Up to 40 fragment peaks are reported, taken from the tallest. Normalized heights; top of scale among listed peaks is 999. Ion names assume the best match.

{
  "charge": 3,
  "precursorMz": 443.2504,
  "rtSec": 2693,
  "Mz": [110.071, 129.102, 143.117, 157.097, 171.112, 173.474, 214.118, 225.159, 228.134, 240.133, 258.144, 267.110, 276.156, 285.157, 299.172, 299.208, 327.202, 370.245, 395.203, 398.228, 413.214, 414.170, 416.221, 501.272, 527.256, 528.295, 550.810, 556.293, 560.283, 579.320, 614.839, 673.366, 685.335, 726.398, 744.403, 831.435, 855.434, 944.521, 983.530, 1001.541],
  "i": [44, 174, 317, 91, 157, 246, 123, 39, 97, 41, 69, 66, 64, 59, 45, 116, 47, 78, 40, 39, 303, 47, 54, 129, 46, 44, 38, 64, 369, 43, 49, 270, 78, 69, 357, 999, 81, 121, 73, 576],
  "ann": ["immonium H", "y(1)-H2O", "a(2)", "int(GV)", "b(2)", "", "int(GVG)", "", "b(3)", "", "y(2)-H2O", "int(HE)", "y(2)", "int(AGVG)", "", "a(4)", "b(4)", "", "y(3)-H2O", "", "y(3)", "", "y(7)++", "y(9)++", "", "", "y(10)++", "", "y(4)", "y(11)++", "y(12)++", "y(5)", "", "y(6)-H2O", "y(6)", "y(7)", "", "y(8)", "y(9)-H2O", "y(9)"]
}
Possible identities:
1) VAGVGLSALFHEK (99%)
PTMs: none
Error: -0.2 ppm
Organism: Schizosaccharomyces japonicus
Precursor neutral mass: 1326.729 Da
Residues whose order the peaks leave open: E12-K13

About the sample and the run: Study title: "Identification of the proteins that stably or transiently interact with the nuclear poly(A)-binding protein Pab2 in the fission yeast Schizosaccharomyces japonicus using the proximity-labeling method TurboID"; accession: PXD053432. The biological material was derived from Schizosaccharomyces japonicus. The study asks which proteins stably or transiently associate with the nuclear poly(A)-binding protein Pab2 in fission yeast Schizosaccharomyces japonicus, as part of work on Pab2's role in centromeric heterochromatin. Biotinylated proteins from a strain expressing Pab2-TurboID were compared with those from the untagged parental strain. Recorded for this sample: material: vegetative cells; genotype: Pab2-TurboID fusion; treatment: bait: Pab2-TurboID proximity labeling; extract: streptavidin enrichment of biotinylated proteins. Cleaved with trypsin. Spectra from Orbitrap Fusion, fragmentation method HCD.